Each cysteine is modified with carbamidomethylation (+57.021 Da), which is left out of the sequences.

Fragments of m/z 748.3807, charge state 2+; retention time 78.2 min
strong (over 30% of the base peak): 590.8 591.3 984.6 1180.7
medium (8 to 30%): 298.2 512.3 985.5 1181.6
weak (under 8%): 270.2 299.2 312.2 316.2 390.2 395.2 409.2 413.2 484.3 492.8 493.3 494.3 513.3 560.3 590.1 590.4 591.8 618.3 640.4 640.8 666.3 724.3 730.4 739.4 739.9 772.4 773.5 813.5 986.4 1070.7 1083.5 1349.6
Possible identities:
1) DTVPVPDPDGLSGVK | almost certain
PTMs: none | Monoisotopic mass: 1494.7566 Da | Precursor error: -6.5 ppm | Intensity explained: 82% | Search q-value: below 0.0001 | Organism: Prymnesium parvum | Measured neutral mass: 1494.747 Da | Residues the ladder does not order: D1-T2, P6-D7, P8-D9, G10-L11, S12-V14
Ion assignments: y4 = 390.2, y6 +GL = 560.3, y8 +PD = 772.4, y10 +PD = 984.6, y10++ = 492.8, y12 +PV = 1180.7, y12++ = 590.8, y13++ +V = 640.4, b3 +DTV = 316.2, b4 +P = 413.2, b5 +V = 512.3, b14 = 1349.6, b3-H2O = 298.2, b4-H2O = 395.2, b5-H2O = 494.3, a5 = 484.3, b5 iso1 = 513.3, y8 iso1 = 773.5, y10 iso1 = 985.5, y12 iso1 = 1181.6

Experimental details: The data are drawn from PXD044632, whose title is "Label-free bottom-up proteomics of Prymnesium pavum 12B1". Sample: Prymnesium parvum. Recorded for this sample: strain: 12B1; material: lyophilized cell pellet; extract: tryptic peptides (urea/SDS lysate). The protease used was trypsin. Setup: Orbitrap Fusion, CID. Fragment masses are of low resolution, good to about 0.5 m/z.